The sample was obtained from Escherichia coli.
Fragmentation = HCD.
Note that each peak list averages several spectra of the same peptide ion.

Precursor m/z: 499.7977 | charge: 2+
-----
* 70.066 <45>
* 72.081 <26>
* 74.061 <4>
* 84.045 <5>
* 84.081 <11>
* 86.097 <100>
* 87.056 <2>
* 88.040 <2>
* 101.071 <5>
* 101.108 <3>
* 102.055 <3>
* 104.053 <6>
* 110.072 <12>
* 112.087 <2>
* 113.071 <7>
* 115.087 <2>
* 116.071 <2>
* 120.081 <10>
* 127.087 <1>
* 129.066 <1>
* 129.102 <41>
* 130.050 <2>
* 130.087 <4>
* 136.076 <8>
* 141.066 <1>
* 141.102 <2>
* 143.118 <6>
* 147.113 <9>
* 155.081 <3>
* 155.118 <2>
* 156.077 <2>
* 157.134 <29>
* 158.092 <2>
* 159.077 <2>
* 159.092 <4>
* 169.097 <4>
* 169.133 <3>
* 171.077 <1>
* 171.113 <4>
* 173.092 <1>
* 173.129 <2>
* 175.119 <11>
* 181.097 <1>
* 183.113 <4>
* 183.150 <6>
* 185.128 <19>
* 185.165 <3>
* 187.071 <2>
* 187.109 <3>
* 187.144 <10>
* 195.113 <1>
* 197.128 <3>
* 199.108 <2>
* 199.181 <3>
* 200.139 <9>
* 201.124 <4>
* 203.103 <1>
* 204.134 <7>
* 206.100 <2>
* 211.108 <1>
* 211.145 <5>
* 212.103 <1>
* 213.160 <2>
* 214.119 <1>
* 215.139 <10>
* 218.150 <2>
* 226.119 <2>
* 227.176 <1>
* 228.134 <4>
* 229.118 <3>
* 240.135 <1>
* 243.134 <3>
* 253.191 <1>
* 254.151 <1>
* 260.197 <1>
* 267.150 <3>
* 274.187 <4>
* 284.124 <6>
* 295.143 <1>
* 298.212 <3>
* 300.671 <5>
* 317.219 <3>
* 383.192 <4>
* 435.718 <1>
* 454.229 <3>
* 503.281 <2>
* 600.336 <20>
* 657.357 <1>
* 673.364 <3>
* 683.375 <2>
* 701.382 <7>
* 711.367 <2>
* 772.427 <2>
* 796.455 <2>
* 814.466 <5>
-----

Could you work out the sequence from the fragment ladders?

Converting the precursor at m/z 499.7977 (2+) to neutral mass gives 997.581 Da.

In the y series, reading runs from the C-terminus and begins at water plus a proton (19.018):
y1 147.113: +128.095 = K
y2 218.150: +71.037 = A
y3 317.219: +99.069 = V
y ion 503.281: +186.062 = a gap that may be W, or A + D, or E + G (this step gives no order)
y ion 600.336: +97.055 = P
y ion 701.382: +101.046 = T
y ion 814.466: +113.084 = L/I
Delta (MH+ - last y): 184.12 = a gap that may be A + L/I (this step gives no order)

The b-ion series, read from the N-terminus, with a start of 1.007 (one proton):
b2 185.128: +184.121 = a gap that may be A + L/I (this step gives no order)
b3 298.212: +113.084 = L/I

These singly charged ions give only part of the sequence: <184.121>LTP<186.062>VAK. L = Leu or Ile.

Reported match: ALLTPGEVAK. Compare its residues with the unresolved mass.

184.121 Da is AL, whose residues add up to 184.121.
186.062 Da is GE, whose residues add up to 186.064.
The whole peptide comes to 997.581 Da, against 997.581 measured.

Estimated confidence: 99%
Annotation: 70.066 (Imm-P), 72.081 (Imm-V), 74.061 (Imm-T), 84.045 (Imm-E-H2O), 84.081 (Imm-K-NH3), 86.097 (Imm-L/I), 101.108 (Imm-K), 102.055 (Imm-E), 127.087 (PG-CO internal), 129.102 (y1-H2O), 130.087 (y1-NH3), 143.118 (VA-CO internal), 147.113 (y1), 155.081 (PG internal), 157.134 (a2), 159.077 (GE-CO internal), 171.113 (VA internal), 181.097 (TP-H2O internal), 185.128 (b2), 187.071 (GE internal), 187.144 (LT-CO internal), 197.128 (LT-H2O internal), 199.108 (TP internal), 199.181 (LL-CO internal), 200.139 (y2-H2O), 201.124 (y2-NH3), 211.108 (EV-H2O internal), 215.139 (LT internal), 218.150 (y2), 227.176 (LL internal), 229.118 (EV internal), 284.124 (PGE internal), 298.212 (b3), 300.671 (y6²⁺), 317.219 (y3), 383.192 (PGEV internal), 454.229 (PGEVA internal), 503.281 (y5), 600.336 (y6), 683.375 (y7-H2O), 701.382 (y7), 796.455 (y8-H2O), 814.466 (y8)